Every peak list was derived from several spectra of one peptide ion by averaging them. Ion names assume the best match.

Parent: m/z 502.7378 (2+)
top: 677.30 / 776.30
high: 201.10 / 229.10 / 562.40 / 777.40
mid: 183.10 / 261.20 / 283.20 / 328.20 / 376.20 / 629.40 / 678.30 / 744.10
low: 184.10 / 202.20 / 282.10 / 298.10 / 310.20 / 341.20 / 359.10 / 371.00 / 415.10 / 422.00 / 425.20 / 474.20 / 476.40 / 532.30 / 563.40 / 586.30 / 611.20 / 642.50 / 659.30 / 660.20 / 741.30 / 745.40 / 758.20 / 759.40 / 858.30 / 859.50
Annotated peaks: 261.20 -> y2 +NK; 376.20 -> y3 +D; 562.40 -> y4 +W; 677.30 -> y5 +D; 776.30 -> y6 +V; 229.10 -> b2 +DL; 328.20 -> b3 +V; 629.40 -> b5 +DW; 359.10 -> y3-NH3; 659.30 -> y5-H2O; 660.20 -> y5-NH3; 759.40 -> y6-NH3; 310.20 -> b3-H2O; 425.20 -> b4-H2O; 611.20 -> b5-H2O; 201.10 -> a2; 563.40 -> y4 iso1; 678.30 -> y5 iso1; 777.40 -> y6 iso1
Call: DLVDWDNK
ID confidence: 99%
Explained intensity: 88%; Protein: Ribonucleoside-diphosphate reductase small chain (suc22, P36603); Position in protein: 108-115

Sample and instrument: The biological material was derived from Schizosaccharomyces pombe. The spectra were recorded with CID fragmentation. The fragment scans are low resolution (about ±0.5 m/z).